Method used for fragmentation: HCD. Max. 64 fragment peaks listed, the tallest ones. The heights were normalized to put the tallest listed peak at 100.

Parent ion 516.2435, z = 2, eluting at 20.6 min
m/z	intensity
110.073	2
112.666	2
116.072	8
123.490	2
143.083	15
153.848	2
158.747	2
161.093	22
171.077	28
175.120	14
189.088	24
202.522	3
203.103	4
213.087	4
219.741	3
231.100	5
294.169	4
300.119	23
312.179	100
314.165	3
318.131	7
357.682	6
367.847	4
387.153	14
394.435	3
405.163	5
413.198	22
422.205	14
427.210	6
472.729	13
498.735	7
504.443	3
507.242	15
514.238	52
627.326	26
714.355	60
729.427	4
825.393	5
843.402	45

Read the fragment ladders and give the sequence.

From precursor m/z 516.2435 and charge 2+, the neutral mass comes to 1030.472 Da.

From the C-terminus, the y series, with water plus one proton (19.018) as its origin:
y1 175.120: +156.102 = R
y2 312.179: +137.059 = H
y3 427.210: +115.031 = D
y4 514.238: +87.028 = S
y5 627.326: +113.088 = L/I
y6 714.355: +87.029 = S
y7 843.402: +129.047 = E
MH+ minus the last y ion: 188.08 = perhaps G + M, or S + T (order unknown)

Beginning at a proton (1.007), read the b ions from the N-terminus:
b2 189.088: +188.081 = perhaps G + M, or S + T (order unknown)
b3 318.131: +129.043 = E
b4 405.163: +87.032 = S

Partial sequence: (188.081 Da)ESLSDHR. L is written for L/I.

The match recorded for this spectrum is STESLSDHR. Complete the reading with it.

- ST: calculated 188.080, observed 188.081
Its calculated mass is 1030.468 Da, and the precursor gives 1030.472.

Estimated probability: 99%
Identified fragments: 110.073 H immonium, 161.093 a2, 171.077 b2-H2O, 175.120 y1, 189.088 b2, 203.103 internal TE-CO, 213.087 internal TE-H2O, 231.100 internal TE, 294.169 y2-H2O, 300.119 b3-H2O, 312.179 y2, 314.165 y5(2+), 318.131 b3, 357.682 y6(2+), 387.153 b4-H2O, 405.163 b4, 413.198 y7-H2O(2+), 422.205 y7(2+), 427.210 y3, 472.729 y8(2+), 507.242 prec-H2O(2+), 514.238 y4, 627.326 y5, 714.355 y6, 825.393 y7-H2O, 843.402 y7